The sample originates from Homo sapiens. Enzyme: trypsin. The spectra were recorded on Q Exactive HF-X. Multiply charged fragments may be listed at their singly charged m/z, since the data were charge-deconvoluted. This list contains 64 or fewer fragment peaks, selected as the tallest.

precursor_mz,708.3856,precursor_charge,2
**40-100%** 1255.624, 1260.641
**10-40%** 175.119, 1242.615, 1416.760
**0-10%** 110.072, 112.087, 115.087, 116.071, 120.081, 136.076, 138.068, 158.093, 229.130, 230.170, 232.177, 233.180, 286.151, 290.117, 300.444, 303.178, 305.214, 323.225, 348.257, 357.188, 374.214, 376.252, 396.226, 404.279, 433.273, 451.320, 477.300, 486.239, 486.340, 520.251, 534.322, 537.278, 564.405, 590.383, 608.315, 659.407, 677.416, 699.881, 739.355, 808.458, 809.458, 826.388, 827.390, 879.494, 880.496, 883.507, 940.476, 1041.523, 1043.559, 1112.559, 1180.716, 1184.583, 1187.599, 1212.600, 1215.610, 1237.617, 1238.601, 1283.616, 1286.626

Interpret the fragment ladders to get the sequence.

The precursor's neutral mass is 1414.757 Da, given m/z 708.3856 and charge 2+.

y fragments, read from the C-terminus, starting with one water and one proton (19.018):
y1 175.119: +156.101 = R
y? 303.178: +128.059 = a mass that would fit Q, or A + G
y? 374.214: +71.036 = A
y? 537.278: +163.064 = Y
y? 608.315: +71.037 = A
y? 739.355: +131.040 = M
y? 826.388: +87.033 = S
Remaining mass between the last y ion and MH+: 589.38 = a gap (residues unknown)

b series, N-terminal residue first, counted from a proton (1.007):
b1 376.252: +375.245 = A with the terminal +304.21
b2 477.300: +101.048 = T
b3 590.383: +113.083 = L/I
b4 677.416: +87.033 = S
b5 808.458: +131.042 = M
b6 879.494: +71.036 = A

From these steps alone: (+304.21)-ATLSMAYA[gap 128.059]R. Any L could be I.

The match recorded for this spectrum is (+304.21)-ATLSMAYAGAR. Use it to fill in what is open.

128.059 Da is GA, whose residues add up to 128.059.
The whole peptide comes to 1414.756 Da, against 1414.757 measured.

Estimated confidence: 99%
Fragment assignments: 112.087 immonium R-NH3, 136.076 immonium Y, 158.093 y(1)-NH3, 175.119 y(1), 229.130 y(2)-NH3, 286.151 y(3)-NH3, 290.117 int SMA, 303.178 y(3), 305.214 cleaved tag, 348.257 a(1), 357.188 y(4)-NH3, 374.214 y(4), 376.252 b(1), 477.300 b(2), 520.251 y(5)-NH3, 537.278 y(5), 590.383 b(3), 608.315 y(6), 659.407 b(4)-H2O, 677.416 b(4), 739.355 y(7), 808.458 b(5), 826.388 y(8), 879.494 b(6)